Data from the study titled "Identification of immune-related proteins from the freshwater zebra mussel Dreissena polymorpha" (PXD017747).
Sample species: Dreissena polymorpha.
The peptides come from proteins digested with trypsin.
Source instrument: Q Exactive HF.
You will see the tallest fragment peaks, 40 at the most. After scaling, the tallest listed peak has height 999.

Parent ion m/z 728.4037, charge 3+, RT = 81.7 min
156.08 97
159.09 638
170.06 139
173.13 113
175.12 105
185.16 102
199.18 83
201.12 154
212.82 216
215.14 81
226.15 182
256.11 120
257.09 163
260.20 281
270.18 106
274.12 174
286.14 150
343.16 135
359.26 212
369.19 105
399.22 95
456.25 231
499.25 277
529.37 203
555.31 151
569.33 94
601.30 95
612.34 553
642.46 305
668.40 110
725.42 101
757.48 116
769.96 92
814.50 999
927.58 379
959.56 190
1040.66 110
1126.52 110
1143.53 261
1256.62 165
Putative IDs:
  WSLEEPKDSALIGDLGLVLK | 0.99
Modified residues: none
Error: +0.3 ppm
Cleavages seen: 10 of 19
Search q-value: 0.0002
Protein match: Calnexin (DPMN_073449, A0A9D4HD71)
Protein's organism: Dreissena polymorpha
Measured neutral mass: 2182.189 Da
Residues whose order the peaks leave open: W1-S2, L3-E5, P6-A10, G16-L17, L19-K20
Marked peaks: y8 (814.50); immonium W (159.09); internal-PKDSAL (612.34); y9 (927.58); y6 (642.46); y2 (260.20); internal-PKDSA (499.25); b10 (1143.53); y3 (359.26); y5 (529.37); internal-PK (226.15); b2 (274.12); b11 (1256.62); internal-SL (201.12); internal-IGD (286.14); internal-GDLG (343.16); b2-18 (256.11); y7 (757.48); internal-SL-28 (173.13); y10 (1040.66); b10-17 (1126.52); internal-GLV (270.18); b3-18 (369.19); internal-LIGD (399.22); y15^2 (769.96)